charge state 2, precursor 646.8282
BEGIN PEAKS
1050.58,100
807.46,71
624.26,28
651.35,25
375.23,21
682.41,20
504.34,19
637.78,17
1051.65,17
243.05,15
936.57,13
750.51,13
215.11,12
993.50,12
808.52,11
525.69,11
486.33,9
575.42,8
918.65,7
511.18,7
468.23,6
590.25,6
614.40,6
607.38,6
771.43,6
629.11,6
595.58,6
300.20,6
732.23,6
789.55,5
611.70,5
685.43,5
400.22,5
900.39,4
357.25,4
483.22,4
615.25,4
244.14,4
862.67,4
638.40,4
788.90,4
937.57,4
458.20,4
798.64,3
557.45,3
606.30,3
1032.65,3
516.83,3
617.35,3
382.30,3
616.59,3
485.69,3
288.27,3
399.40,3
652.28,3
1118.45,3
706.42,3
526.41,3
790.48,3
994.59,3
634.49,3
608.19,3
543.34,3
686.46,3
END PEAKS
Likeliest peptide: LEGGEGVFESIR
Certainty: high
Competing matches: -
Theoretical neutral mass: 1291.6408 Da | Mass error: +0.8 ppm | Backbone bonds with an ion: 9 of 11 | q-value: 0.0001 | Source protein: 3-methyl-2-oxobutanoate hydroxymethyltransferase (panB, P52996) | Location: 113-124 | Protein's organism: Bacillus subtilis | Residues the ladder does not order: L1-E2, I11-R12
Peak annotations: [(288.27, "y2 +IR"), (375.23, "y3 +S"), (504.34, "y4 +E"), (651.35, "y5 +F"), (750.51, "y6 +V"), (807.46, "y7 +G"), (936.57, "y8 +E"), (993.50, "y9 +G"), (1050.58, "y10 +G"), (525.69, "y10²⁺"), (243.05, "b2 +LE"), (300.20, "b3 +G"), (543.34, "b6 +GEG"), (1032.65, "y10-H2O"), (468.23, "b5-H2O"), (624.26, "b7-H2O"), (771.43, "b8-H2O"), (900.39, "b9-H2O"), (215.11, "a2"), (458.20, "a5"), (614.40, "a7"), (486.33, "b5 or y4-H2O"), (637.78, "precursor-H2O²⁺"), (652.28, "y5 13C"), (808.52, "y7 13C"), (937.57, "y8 13C"), (994.59, "y9 13C"), (1051.65, "y10 13C")]

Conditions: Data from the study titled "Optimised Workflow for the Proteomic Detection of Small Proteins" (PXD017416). The biological material was derived from Bacillus subtilis subsp. subtilis str. 168. Experimental condition: strain: 168 trp+; material: cells; extract: trypsin digest; method: LTQ Orbitrap Elite, CID. Digestion protease: trypsin. Acquired with CID fragmentation. Expect fragment mass errors of up to 0.5 m/z.